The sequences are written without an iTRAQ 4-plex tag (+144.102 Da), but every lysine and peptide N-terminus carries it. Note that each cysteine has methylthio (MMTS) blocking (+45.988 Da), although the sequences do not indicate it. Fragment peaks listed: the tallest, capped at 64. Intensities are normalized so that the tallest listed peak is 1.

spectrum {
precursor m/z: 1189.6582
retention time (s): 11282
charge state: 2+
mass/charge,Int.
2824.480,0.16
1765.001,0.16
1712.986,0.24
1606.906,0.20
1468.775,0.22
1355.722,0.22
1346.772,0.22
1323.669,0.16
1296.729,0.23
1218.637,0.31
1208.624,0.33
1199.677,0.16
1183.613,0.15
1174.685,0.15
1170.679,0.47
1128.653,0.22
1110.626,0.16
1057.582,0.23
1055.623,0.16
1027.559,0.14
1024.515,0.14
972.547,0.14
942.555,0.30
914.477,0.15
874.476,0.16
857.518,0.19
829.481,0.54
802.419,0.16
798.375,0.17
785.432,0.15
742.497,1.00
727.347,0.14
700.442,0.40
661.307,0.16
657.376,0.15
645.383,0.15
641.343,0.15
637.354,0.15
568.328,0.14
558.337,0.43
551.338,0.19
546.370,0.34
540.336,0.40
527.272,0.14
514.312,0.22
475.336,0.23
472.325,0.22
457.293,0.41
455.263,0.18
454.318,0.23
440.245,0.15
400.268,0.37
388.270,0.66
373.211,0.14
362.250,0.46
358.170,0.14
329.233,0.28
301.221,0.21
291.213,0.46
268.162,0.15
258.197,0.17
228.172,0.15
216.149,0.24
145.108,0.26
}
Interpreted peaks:
| m/z | ion |
|---|---|
| 145.108 | whole tag |
| 258.197 | b1 |
| 291.213 | y1 |
| 388.270 | y2 |
| 454.318 | b3-18 |
| 472.325 | b3 |
| 551.338 | y3 |
| 700.442 | b5 |
| 829.481 | b6 |
| 942.555 | b7 |
| 1170.679 | b9 |
| 1208.624 | y9 |
| 1323.669 | y10 |
First choice: LLTIDELIDPNICLAYPK
Confidence: 99%
Alternatives: none found
Modified residues: only the fixed ones
Molecular formula: C103[13C]6H180N22[15N]2O30S2
Calculated monoisotopic mass: 2377.2881 Da
Error: +5.8 ppm
Matched intensity: 28%
Bonds covered: 10 of 17
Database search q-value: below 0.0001
Protein match: Uncharacterized protein (DN052_07885, A0A2W1K320)
Measured neutral mass: 2377.302 Da
Stretches of unproven order: L2-T3, I4-D5, P10-A15

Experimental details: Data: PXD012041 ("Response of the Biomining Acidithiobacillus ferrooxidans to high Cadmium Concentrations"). Sample: Acidithiobacillus ferrooxidans ATCC 53993. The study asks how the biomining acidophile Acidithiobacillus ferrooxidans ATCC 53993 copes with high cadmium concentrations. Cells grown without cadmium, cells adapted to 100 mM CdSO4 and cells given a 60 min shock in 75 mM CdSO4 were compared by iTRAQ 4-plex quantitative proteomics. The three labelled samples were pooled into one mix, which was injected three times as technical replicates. The sample: strain: ATCC 53993; material: cells; itraq mix: control (114), adapted to 100 mM CdSO4 (115), 60 min shock in 75 mM CdSO4 (116). The peptides come from proteins digested with trypsin. Tandem mass spectra were obtained on TripleTOF 5600.